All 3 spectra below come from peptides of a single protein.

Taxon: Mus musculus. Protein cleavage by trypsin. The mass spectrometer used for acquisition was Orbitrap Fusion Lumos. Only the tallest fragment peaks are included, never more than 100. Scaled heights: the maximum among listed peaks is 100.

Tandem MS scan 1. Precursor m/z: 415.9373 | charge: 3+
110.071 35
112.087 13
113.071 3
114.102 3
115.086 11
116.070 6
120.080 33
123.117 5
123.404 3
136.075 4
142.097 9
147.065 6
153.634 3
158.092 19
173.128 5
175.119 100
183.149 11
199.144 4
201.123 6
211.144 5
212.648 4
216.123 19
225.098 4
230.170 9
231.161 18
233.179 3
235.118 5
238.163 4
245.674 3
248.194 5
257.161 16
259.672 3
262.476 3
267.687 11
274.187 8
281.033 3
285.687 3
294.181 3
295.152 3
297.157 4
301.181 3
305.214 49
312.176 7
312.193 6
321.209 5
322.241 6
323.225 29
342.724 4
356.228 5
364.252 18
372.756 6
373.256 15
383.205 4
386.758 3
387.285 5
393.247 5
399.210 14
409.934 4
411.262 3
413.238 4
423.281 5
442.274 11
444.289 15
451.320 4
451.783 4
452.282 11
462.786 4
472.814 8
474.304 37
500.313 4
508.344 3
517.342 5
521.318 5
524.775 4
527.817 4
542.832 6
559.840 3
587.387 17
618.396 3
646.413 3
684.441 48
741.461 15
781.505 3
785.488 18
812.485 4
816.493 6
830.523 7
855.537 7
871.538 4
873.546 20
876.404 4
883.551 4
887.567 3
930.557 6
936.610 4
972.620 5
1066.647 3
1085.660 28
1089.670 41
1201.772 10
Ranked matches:
1. [TMTpro]-RTPITVVR (prob. 99%)
Fragment annotation: 112.09 imm R-17, 158.09 y1-17, 175.12 y1, 231.16 b1(2+), 257.16 y2-17, 274.19 y2, 285.69 y5-17(2+), 294.18 int TPI-18, 305.21 cleaved tag, 312.19 int TPI, 321.21 b3-18(2+), 342.72 y6(2+), 356.23 y3-17, 373.26 y3, 386.76 b4(2+), 393.25 y7(2+), 409.93 p-18(3+), 411.26 int PITV, 413.24 int TPIT, 474.30 y4, 587.39 y5, 684.44 y6, 785.49 y7, 855.54 b5-18, 873.55 b5, 972.62 b6

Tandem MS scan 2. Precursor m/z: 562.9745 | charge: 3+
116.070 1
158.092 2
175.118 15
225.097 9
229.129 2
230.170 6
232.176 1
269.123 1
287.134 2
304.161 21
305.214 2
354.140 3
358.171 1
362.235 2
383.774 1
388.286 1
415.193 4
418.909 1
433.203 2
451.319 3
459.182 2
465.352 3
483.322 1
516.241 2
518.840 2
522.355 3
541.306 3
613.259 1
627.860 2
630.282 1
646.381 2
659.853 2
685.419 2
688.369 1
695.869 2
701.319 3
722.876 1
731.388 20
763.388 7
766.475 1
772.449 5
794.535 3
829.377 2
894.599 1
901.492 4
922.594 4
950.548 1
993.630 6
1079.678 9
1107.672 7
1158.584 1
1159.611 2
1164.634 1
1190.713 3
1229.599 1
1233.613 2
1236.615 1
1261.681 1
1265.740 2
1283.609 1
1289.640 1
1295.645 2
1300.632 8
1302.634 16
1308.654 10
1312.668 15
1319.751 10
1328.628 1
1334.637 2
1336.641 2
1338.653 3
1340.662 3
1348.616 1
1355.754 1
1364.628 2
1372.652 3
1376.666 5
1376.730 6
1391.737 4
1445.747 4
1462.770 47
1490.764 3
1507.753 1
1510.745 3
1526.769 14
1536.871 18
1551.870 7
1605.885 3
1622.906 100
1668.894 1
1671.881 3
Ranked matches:
1. [TMTpro]-GK[TMTpro]QANM[Oxidation]EER (prob. 99%)
Fragment annotation: 158.09 y1-17, 175.12 y1, 287.13 y2-17, 304.16 y2, 305.21 cleaved tag, 362.24 b1, 415.19 y3-18, 433.20 y3, 516.24 y4-64, 627.86 b6(2+), 630.28 y5-64, 701.32 y6-64, 794.54 b2, 829.38 y7-64, 894.60 a3, 922.59 b3, 993.63 b4, 1079.68 a5, 1107.67 b5, 1190.71 b6-64, 1261.68 y8-64, 1308.65 y8-17, 1319.75 b7-64

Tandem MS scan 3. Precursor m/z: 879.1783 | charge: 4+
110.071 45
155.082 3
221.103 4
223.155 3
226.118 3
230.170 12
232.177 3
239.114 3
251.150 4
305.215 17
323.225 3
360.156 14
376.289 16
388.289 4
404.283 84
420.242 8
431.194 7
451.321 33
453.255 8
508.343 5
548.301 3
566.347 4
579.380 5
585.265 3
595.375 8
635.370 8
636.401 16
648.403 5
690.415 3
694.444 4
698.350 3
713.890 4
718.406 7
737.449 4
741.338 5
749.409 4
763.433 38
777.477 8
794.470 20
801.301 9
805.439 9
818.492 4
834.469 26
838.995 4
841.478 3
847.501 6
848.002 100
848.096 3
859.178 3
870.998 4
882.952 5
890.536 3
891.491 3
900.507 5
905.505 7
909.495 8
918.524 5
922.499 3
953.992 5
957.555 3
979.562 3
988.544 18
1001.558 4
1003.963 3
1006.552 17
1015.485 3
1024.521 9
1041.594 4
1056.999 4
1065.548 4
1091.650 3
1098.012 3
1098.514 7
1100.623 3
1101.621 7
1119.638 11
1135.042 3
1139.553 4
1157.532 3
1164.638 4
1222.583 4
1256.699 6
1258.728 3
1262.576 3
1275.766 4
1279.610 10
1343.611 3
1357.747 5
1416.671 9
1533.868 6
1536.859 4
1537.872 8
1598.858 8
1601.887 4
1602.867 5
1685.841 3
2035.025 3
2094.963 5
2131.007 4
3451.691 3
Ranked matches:
1. [TMTpro]-VPFDAATLHTSTAM[Oxidation]AAQHGM[Oxidation]DDDGTGQK[TMTpro] (prob. 99%)
Fragment annotation: 110.07 imm H, 221.10 int HT-18, 223.16 int LH-28, 239.11 int HT, 251.15 int LH, 305.22 cleaved tag, 360.16 int PFD, 376.29 a1, 404.28 b1, 431.19 int PFDA, 451.32 y1, 579.38 y2, 636.40 y3, 648.40 b3, 713.89 b11-18(2+), 737.45 y4, 763.43 b4, 794.47 y5, 834.47 b5, 891.49 y6-18, 905.51 b6, 909.50 y6, 988.54 b7-18, 1006.55 b7, 1024.52 y7, 1091.65 a8, 1101.62 b8-18, 1119.64 b8, 1139.55 y8, 1222.58 y9-64, 1256.70 b9, 1279.61 y10-64, 1343.61 y10, 1357.75 b10, 1416.67 y11-64, 1598.86 b13-18

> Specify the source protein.
Gelsolin (Gsn, P13020).

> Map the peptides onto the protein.
GKQANMEER (345-353), VPFDAATLHTSTAMAAQHGMDDDGTGQK (418-445), RTPITVVR (739-746).

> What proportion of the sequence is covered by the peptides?
Of the 780 residues in the protein, the peptides cover 45, or 6%.